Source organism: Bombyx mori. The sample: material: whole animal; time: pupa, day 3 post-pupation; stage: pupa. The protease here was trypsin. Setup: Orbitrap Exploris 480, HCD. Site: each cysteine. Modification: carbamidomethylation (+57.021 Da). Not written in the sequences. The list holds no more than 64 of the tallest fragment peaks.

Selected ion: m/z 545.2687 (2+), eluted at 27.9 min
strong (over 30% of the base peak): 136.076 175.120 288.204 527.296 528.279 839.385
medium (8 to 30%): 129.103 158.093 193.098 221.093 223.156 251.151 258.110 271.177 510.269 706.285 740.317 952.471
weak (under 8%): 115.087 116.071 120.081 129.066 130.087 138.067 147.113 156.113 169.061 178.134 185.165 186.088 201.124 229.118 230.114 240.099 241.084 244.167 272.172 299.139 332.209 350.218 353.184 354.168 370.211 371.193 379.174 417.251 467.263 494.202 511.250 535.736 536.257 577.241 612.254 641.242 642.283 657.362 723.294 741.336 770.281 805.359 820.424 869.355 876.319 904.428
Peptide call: HLVQCYNR
Estimated confidence: near certain
Modifications: only the fixed ones; Formula: C46H72N16O13S; Precursor mass error: +3.9 ppm; Share of listed intensity explained: 34%; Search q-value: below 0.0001; From protein: Cysteine and histidine-rich domain-containing protein (101745486, A0A8R1WLS4); Taxon: Bombyx mori; Order not shown by the fragments: C5-N7
Ion assignments: y(1)+ 175.120, y(6)+ 839.385, imm Y 136.076, a(2)+ 223.156, y(7)+ 952.471, b(2)+ 251.151, y(1)-NH3+ 158.093, y(5)+ 740.317, b(3)-H2O+ 332.209, y(4)+ 612.254, prec-H2O++ 536.257, y(5)-NH3+ 723.294, b(3)+ 350.218